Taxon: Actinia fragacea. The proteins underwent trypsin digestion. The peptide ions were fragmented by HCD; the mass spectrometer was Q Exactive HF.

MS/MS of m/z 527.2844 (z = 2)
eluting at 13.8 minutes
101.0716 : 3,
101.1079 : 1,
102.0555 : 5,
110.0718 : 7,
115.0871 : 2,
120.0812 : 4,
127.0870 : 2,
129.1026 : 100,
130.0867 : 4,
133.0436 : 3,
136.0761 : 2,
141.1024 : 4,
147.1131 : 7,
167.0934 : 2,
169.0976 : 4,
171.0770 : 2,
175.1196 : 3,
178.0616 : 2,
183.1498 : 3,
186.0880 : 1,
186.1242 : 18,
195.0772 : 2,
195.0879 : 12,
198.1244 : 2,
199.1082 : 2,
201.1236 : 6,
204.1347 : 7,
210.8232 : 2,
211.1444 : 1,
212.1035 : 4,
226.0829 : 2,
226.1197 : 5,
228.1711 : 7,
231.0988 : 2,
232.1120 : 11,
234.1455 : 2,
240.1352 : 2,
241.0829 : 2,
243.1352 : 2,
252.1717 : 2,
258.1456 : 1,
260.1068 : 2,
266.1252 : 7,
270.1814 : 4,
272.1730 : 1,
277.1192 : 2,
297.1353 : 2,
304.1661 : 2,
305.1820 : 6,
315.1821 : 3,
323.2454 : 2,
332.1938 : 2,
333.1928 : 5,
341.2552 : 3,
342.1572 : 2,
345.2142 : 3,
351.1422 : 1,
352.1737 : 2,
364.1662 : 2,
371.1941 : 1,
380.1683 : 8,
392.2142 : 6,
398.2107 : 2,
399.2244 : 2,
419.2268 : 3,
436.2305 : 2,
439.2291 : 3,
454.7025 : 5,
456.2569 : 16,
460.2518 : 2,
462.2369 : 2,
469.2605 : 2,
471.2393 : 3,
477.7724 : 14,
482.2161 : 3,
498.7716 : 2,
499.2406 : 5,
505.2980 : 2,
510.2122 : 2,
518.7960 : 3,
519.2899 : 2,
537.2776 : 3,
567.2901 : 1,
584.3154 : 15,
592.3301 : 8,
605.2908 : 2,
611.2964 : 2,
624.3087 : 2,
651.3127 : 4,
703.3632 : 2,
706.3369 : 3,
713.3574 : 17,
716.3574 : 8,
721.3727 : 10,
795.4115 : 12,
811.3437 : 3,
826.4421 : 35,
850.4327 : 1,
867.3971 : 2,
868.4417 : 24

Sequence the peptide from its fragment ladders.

Neutral mass 1052.554 Da (precursor m/z 527.2844, 2+).

Starting from water plus a proton (19.018), the y series reads from the C-terminus:
y1 147.1131: +128.0953 = K
y2 204.1347: +57.0216 = G
y3 305.1820: +101.0473 = T
y4 392.2142: +87.0322 = S
y5 505.2980: +113.0838 = L/I
y6 592.3301: +87.0321 = S
y7 721.3727: +129.0426 = E
y8 868.4417: +147.0690 = F
From the final y ion to the whole peptide (MH+): 185.12 = a gap (could be G + K, in either order)

From the N-terminus, the b series, with one proton (1.007) as its origin:
b2 186.1242: +185.1169 = a gap (could be G + K, in either order)
b3 333.1928: +147.0686 = F
b4 462.2369: +129.0441 = E
b? 850.4327: +388.1958 = a stretch that the mass alone does not identify
MH+ less water exceeds the last b ion by 185.12, corresponding to a gap (could be G + K, in either order)

So far the sequence reads [gap 185.1169]FESLSTGK, with masses in place of the unread parts. Leu and Ile weigh the same, so both are written L.

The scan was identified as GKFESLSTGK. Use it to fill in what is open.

- GK: calculated 185.116, observed 185.1169
Calculated mass 1052.550 Da; observed 1052.554 Da.

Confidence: 99%
Identified fragments: immonium K 101.11; immonium E 102.06; immonium F 120.08; y1-H2O 129.10; y1-NH3 130.09; y1 147.11; b2-NH3 169.10; b2 186.12; y2 204.13; y3 305.18; b3-H2O 315.18; b3 333.19; y4 392.21; b4 462.24; y9 2+ 498.77; y5 505.30; y6 592.33; y7-H2O 703.36; y7 721.37; b8 850.43; y8 868.44